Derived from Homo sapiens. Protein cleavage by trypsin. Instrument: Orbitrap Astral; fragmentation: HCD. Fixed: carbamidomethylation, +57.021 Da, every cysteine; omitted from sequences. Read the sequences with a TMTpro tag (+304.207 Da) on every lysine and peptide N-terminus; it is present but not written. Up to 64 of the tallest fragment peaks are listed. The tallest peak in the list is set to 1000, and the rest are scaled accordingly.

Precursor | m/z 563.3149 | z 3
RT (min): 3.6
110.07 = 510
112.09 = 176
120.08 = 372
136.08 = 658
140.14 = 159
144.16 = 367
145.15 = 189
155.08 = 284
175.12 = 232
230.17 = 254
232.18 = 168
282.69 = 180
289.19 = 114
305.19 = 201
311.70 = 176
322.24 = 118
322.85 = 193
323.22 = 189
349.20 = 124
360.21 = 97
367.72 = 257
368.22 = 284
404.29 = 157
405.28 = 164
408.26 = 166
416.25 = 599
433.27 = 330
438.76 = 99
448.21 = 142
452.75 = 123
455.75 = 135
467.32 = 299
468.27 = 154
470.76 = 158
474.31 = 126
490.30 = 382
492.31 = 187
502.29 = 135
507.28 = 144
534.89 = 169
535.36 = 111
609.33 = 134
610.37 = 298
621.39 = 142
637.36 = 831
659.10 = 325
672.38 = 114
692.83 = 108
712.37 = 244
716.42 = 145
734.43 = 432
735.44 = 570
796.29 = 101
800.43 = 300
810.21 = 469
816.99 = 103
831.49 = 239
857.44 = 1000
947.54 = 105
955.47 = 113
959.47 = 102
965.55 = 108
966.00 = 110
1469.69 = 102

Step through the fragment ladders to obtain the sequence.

Since the precursor at m/z 563.3149 has charge 3+, its neutral mass is 1686.923 Da.

y ladder (C-terminus first), start = water + proton (19.018):
y ion 621.39: +602.37 = an unresolved gap
y ion 734.43: +113.04 = P(+15.99)
y ion 831.49: +97.06 = P
Mass difference, last y ion to MH+: 856.44 = an unresolved gap

The b series goes from the N-terminus, and its starting value is a proton (1.007):
b1 433.27: +432.26 = Q with the terminal +304.21
b2 490.30: +57.03 = G
b3 637.36: +147.06 = F
b4 800.43: +163.07 = Y
b5 857.44: +57.01 = G

Reading, N- to C-terminus: QGFYGPP[Oxidation](602.37 Da) (unresolved stretches are given as masses).

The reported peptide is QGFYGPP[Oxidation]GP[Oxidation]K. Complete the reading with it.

602.37 = GP[Oxidation]K[TMTpro] (calculated 602.371)
Whole peptide: calculated 1686.923 Da, measured 1686.923.

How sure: very likely
Assigned peaks: 120.08 [F immonium] | 136.08 [Y immonium] | 282.69 [y2²⁺] | 367.72 [y4²⁺] | 405.28 [a1] | 416.25 [y5²⁺] | 433.27 [b1] | 490.30 [b2] | 621.39 [y3] | 637.36 [b3] | 716.42 [y4-H2O] | 734.43 [y4] | 800.43 [b4] | 831.49 [y5] | 857.44 [b5]